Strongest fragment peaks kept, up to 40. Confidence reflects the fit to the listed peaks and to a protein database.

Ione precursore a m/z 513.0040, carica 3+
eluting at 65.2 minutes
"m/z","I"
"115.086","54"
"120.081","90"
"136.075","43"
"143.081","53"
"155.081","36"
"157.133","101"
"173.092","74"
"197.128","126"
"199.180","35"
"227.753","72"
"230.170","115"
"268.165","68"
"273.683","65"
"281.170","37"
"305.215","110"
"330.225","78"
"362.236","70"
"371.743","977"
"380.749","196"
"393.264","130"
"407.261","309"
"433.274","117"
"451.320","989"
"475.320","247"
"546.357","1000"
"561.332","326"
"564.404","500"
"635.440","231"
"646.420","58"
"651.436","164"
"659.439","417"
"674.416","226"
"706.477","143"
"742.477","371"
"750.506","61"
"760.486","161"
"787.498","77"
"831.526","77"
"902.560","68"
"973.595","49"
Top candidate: (+304.21)-GLALTAAAIK(+304.21)
Certainty: 0.99
Close rivals: none
Modified residues: a TMTpro tag on the N-terminus and a TMTpro tag on K10 | Molecular formula: C58[13C]14H127N13[15N]4O18 | Theoretical neutral mass: 1535.9896 Da | Explained intensity: 60% | Cleavages seen: 9 of 9 | Stretches of unproven order: none
Assignments: 115.086 [internal-AA-CO], 143.081 [internal-AA], 155.081 [internal-TA-H2O], 173.092 [internal-TA], 305.215 [whole tag], 362.236 [b1], 380.749 [y5-NH3²⁺], 451.320 [y1], 475.320 [b2], 546.357 [b3], 564.404 [y2], 635.440 [y3], 659.439 [b4], 706.477 [y4], 742.477 [b5-H2O], 760.486 [b5], 831.526 [b6], 902.560 [b7], 973.595 [b8]

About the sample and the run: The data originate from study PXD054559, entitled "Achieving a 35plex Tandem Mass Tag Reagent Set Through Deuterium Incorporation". Material from Homo sapiens was analysed. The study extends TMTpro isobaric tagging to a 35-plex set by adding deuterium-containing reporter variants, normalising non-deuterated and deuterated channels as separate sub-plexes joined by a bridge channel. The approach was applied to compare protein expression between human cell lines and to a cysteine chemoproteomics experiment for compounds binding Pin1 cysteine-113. Sample details: material: cells. Peptides were produced with trypsin as the protease. Peptides were fragmented with HCD.